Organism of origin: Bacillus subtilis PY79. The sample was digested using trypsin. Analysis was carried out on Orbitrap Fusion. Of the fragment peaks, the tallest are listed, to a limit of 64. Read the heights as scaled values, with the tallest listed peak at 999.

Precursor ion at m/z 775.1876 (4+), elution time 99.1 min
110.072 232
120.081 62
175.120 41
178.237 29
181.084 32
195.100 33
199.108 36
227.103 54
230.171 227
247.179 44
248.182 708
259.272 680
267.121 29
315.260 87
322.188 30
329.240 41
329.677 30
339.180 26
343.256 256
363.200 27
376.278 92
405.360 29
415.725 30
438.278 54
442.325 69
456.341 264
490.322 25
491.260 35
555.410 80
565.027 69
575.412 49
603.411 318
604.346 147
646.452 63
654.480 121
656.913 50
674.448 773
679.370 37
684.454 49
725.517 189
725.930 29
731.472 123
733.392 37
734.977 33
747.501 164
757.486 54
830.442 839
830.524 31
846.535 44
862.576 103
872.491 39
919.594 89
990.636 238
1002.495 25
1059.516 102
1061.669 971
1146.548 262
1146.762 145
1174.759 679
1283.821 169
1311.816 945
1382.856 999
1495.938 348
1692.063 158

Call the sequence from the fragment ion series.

Precursor record: m/z 775.1876 | charge 4+ | neutral mass 3096.721 Da.

From the C-terminus, the y series, with water plus one proton (19.018) as its origin:
y1 175.120: +156.102 = R
y3 363.200: +188.080 = tentatively G + M, or S + T, order unknown
y4 491.260: +128.060 = Q
y5 604.346: +113.086 = L/I
y6 733.392: +129.046 = E
y7 830.442: +97.050 = P
y9 1002.495: +172.053 = tentatively D + G, order unknown
y10 1059.516: +57.021 = G
y11 1146.548: +87.032 = S
What is left from the last y ion to MH+: 1951.18 = a gap (residues unknown)

b series, N-terminal residue first, counted from a proton (1.007):
b1 329.240: +328.233 = V with the terminal +229.16
b2 442.325: +113.085 = L/I
b3 555.410: +113.085 = L/I
b4 654.480: +99.070 = V
b5 725.517: +71.037 = A
b6 862.576: +137.059 = H
b7 919.594: +57.018 = G
b8 990.636: +71.042 = A
b9 1061.669: +71.033 = A
b10 1174.759: +113.090 = L/I
b11 1311.816: +137.057 = H
b12 1382.856: +71.040 = A
b13 1495.938: +113.082 = L/I

The complement of y 1146.548 lies 456.25 from b 1495.938: a gap (residues unknown)

These singly charged ions give only part of the sequence: [TMT6plex]-VLLVAHGAALHAL<456.25>SG<172.053>PELQ<188.080>R. Leu and Ile weigh the same, so both are written L.

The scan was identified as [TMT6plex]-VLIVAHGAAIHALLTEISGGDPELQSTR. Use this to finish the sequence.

The gap of 456.25 is LTEI, calculated 456.258.
The gap of 172.053 is GD, calculated 172.048.
The gap of 188.080 is ST, calculated 188.080.
Its calculated mass is 3096.713 Da, and the precursor gives 3096.721.

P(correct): 0.99
Interpreted peaks: b12 (1382.856), b9 (1061.669), b11 (1311.816), y7 (830.442), b10 (1174.759), b13 (1495.938), y11 (1146.548), b8 (990.636), Imm-H (110.072), cleaved tag (230.171), b5 (725.517), a11 (1283.821), b15-H2O (1692.063), y5 (604.346), a10 (1146.762), b4 (654.480), b6 (862.576), y10 (1059.516), b7 (919.594), b3 (555.410), b2 (442.325), PE internal (227.103), b15-H2O^2+ (846.535), b1 (329.240), y1 (175.120), y6 (733.392), PE-CO internal (199.108), y4 (491.260), y7^2+ (415.725), AIH internal (322.188), y3 (363.200), y9 (1002.495)